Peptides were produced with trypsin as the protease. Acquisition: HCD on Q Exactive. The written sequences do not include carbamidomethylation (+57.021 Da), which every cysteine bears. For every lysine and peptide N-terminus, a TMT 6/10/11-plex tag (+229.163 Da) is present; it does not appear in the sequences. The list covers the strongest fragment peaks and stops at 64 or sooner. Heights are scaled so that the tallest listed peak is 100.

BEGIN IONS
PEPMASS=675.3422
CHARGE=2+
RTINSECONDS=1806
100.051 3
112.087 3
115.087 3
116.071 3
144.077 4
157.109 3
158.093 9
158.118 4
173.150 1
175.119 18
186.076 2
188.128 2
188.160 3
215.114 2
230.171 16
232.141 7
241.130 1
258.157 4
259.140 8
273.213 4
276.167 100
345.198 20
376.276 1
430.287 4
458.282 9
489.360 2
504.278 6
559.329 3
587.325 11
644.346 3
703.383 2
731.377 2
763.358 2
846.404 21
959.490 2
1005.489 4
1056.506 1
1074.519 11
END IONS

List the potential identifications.
DLEGSDIDTR 0.99

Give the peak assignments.
175.119 y1
276.167 y2
504.278 y4
763.358 y7
1005.489 y9
345.198 b1
458.282 b2
587.325 b3
644.346 b4
731.377 b5
846.404 b6
959.490 b7
1074.519 b8
157.109 y1-H2O
158.093 y1-NH3
258.157 y2-H2O
259.140 y2-NH3
1056.506 b8-H2O
430.287 a2
559.329 a3
703.383 a5
112.087 immonium R-NH3
230.171 intact tag

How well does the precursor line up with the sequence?
Against the calculated m/z of 675.3409, the error is +1.9 ppm.